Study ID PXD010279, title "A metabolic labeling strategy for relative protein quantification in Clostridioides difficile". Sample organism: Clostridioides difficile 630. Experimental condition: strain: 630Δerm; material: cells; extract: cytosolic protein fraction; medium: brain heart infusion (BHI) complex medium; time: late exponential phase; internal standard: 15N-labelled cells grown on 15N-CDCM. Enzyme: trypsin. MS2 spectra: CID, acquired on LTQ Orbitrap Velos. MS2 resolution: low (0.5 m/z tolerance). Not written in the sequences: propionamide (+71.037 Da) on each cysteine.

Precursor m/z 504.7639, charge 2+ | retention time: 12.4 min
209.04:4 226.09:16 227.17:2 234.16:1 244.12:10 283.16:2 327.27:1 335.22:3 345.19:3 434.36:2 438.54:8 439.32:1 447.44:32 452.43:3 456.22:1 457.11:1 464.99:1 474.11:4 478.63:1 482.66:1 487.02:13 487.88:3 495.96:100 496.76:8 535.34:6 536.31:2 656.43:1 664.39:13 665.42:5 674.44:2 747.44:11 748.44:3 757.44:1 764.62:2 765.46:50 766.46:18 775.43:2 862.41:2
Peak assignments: 226.09 b2-H2O; 234.16 y2; 244.12 b2; 335.22 y3; 345.19 b3; 438.54 y8-H2O^2; 447.44 y8^2; 474.11 b4; 495.96 precursor-H2O^2; 535.34 y5; 536.31 y5 M+1; 664.39 y6; 665.42 y6 M+1; 674.44 b6; 747.44 y7-H2O or a7; 765.46 y7; 766.46 y7 M+1; 775.43 b7; 862.41 b8
Best hit: DKTETVTSK
Reliability: firm
PTMs: none
Formula: C41H73N11O18
Calculated mass: 1007.5135 Da
Precursor error: -0.3 ppm
Explained intensity: 84%
Backbone bonds with an ion: 7 of 8
Taxon: Clostridioides difficile
Neutral mass: 1007.513 Da
Residues whose order the peaks leave open: T5-V6